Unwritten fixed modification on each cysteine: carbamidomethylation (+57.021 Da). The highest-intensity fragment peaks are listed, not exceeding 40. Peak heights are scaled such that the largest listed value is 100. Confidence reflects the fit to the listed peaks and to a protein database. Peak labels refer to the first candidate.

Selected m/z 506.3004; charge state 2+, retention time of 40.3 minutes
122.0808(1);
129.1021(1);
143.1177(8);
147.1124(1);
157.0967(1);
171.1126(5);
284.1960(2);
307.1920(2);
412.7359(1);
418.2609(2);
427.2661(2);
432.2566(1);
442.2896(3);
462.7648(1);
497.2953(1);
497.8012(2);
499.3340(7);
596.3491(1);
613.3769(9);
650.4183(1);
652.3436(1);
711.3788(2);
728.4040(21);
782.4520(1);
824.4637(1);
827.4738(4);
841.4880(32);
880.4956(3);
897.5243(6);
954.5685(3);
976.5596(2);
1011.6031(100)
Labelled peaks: 841.4880 [y7]; 728.4040 [y6]; 613.3769 [y5]; 143.1177 [a2]; 499.3340 [y4]; 171.1126 [b2]; 954.5685 [y8]; 711.3788 [y6-NH3]; 307.1920 [y5^2+]; 284.1960 [b3]; 824.4637 [y7-NH3]; 497.2953 [parent-H2O^2+]; 129.1021 [y1-H2O]; 147.1124 [y1]; 412.7359 [y7-NH3^2+]; 596.3491 [y5-NH3]
Top hit: GLLDNPRVK
Assignment confidence: 99%
PTMs: none
Formula: C44H78N14O13
Bond coverage: 6 of 8
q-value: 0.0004
Protein: Serine palmitoyltransferase 1 (SPTLC1, O15269)
Protein positions: 110-118

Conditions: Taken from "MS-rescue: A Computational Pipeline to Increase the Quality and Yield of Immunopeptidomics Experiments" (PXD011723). The sample material stems from Homo sapiens. Sample details: strain: Jurkat; material: cells; health: T-cell acute lymphoblastic leukemia; treatment: lysis with sodium deoxycholate; dose: 0.25% (w/v); extract: HLA class I immunoprecipitation (W6/32); fraction: pooled even fractions. Keep in mind that nobody digested this sample with a protease before measuring it. Spectra from Orbitrap Fusion Lumos.